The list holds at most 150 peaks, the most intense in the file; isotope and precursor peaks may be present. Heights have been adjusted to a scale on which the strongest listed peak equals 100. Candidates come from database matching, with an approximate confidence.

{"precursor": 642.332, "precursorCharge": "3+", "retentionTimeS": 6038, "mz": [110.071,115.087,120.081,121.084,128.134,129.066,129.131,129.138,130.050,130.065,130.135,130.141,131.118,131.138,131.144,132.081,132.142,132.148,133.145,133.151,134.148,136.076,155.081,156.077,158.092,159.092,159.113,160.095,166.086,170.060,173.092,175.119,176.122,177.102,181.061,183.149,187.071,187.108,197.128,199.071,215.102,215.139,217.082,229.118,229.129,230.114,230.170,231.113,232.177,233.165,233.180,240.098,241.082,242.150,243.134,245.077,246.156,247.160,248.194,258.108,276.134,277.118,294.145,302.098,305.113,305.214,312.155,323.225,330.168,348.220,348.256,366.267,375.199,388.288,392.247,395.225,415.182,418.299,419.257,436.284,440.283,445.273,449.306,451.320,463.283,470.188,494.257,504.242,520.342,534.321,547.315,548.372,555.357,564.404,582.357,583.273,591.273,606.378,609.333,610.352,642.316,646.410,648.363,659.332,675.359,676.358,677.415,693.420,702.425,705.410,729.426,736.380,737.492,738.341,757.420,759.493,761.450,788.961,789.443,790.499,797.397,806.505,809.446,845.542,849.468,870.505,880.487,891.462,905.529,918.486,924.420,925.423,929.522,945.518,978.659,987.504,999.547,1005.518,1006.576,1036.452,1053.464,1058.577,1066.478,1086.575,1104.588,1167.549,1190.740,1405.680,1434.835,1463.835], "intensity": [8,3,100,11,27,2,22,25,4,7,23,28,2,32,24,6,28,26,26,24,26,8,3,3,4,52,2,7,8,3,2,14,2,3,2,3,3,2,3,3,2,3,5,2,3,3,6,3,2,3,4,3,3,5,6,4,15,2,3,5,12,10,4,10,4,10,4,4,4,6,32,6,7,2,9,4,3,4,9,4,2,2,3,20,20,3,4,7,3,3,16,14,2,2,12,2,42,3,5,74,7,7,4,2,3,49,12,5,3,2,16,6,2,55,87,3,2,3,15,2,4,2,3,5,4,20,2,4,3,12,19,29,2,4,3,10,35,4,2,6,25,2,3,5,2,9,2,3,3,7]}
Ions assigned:
mz,ion
120.081,F immonium
121.084,F immonium isotope
128.134,reporter
129.131,reporter
129.138,reporter
130.135,reporter
130.141,reporter
131.138,reporter
131.144,reporter
132.142,reporter
132.148,reporter
133.145,reporter
133.151,reporter
134.148,reporter
166.086,y1+
276.134,y2-H2O+
277.118,y2-NH3+
294.145,y2+
302.098,internal DEG
305.214,tag ion
312.155,internal LES-H2O
330.168,internal LES
415.182,internal DEGL
419.257,b1+
547.315,b2+
648.363,a3+
659.332,b3-NH3+
676.358,b3+
761.450,a4+
789.443,b4+
918.486,b5+
987.504,b6-H2O+
1005.518,b6+
1086.575,b7-H2O+
1104.588,b7+
1405.680,b10+
Peptide call: (+304.21)-NQELESVDEGLLQF
Match confidence: near certain
Molecular formula: C78[13C]7H134N18[15N]2O30 | Intensity explained: 39% | Cleavages seen: 10 of 13 | Cleavage: one end was not made by the enzyme | Residues whose order the peaks leave open: D8-G10

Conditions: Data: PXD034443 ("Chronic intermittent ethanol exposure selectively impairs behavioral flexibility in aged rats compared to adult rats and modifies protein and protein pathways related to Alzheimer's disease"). Derived from Rattus norvegicus. The sample: material: hippocampus; time: aged (70 weeks old at start); tmt mix: ethanol gavage and water gavage rats; fraction: 11. The digesting enzyme was trypsin. Instrument | Q Exactive HF.